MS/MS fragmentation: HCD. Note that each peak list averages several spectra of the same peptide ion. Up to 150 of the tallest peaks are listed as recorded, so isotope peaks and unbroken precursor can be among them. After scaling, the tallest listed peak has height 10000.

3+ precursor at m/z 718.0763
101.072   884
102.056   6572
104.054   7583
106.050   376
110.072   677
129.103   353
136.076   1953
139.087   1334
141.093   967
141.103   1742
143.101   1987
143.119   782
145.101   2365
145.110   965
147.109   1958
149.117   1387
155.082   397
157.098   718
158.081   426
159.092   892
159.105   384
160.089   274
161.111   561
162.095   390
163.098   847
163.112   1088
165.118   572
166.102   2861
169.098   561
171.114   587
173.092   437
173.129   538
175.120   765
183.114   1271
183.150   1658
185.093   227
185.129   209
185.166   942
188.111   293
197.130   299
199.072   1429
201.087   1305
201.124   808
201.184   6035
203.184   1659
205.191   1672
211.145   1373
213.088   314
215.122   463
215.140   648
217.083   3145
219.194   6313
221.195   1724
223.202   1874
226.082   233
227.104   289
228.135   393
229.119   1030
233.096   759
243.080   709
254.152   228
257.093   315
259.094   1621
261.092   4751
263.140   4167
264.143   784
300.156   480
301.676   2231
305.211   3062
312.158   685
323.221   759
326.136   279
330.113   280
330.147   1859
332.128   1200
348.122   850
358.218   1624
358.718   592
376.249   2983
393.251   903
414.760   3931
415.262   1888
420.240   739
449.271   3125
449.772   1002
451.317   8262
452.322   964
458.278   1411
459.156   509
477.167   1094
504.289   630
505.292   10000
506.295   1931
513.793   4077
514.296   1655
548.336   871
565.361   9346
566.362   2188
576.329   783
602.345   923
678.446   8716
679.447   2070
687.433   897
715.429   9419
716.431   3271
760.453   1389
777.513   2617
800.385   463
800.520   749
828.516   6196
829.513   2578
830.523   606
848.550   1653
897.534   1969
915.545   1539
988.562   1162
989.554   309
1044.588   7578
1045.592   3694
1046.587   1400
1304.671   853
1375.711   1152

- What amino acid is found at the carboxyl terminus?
  Lysine, symbol K.

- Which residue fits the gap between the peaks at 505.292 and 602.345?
  Gap 97.053: proline (P), residue mass 97.053.

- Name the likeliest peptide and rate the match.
  1. (itraq8)-AEPLISEMEAVINK(itraq8) (prob. 0.99)

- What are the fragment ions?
  451.317 [y1+]; 565.361 [y2+]; 678.446 [y3+]; 777.513 [y4+]; 848.550 [y5+]; 376.249 [b1+]; 505.292 [b2+]; 602.345 [b3+]; 715.429 [b4+]; 828.516 [b5+]; 915.545 [b6+]; 1044.588 [b7+]; 1304.671 [b9+]; 1375.711 [b10+]; 548.336 [y2-NH3+]; 897.534 [b6-H2O+]; 687.433 [a4+]; 800.520 [a5+]; 143.119 [internal AV-CO]; 171.114 [internal AV]; 173.092 [internal EA-CO]; 173.129 [internal IS-CO]; 183.114 [internal IS-H2O]; 183.150 [internal PL-CO]; 199.072 [internal SE-H2O]; 201.087 [internal EA]; 201.124 [internal IS]; 211.145 [internal PL]; 217.083 [internal SE]; 227.104 [internal EP]; 228.135 [internal IN]; 233.096 [internal EM-CO]; 243.080 [internal EM-H2O]; 261.092 [internal EM]; 300.156 [internal EAV]; 330.113 [internal SEM-H2O]; 332.128 [internal MEA]; 348.122 [internal SEM]; 477.167 [internal SEME]; 102.056 [immonium E]; 104.054 [immonium M]; 305.211 [tag ion]; 452.322 [y1+ isotope]; 506.295 [b2+ isotope]; 566.362 [y2+ isotope]; 679.447 [y3+ isotope]; 716.431 [b4+ isotope]; 829.513 [b5+ isotope]; 830.523 [b5+ 2nd isotope]; 1045.592 [b7+ isotope]; 1046.587 [b7+ 2nd isotope]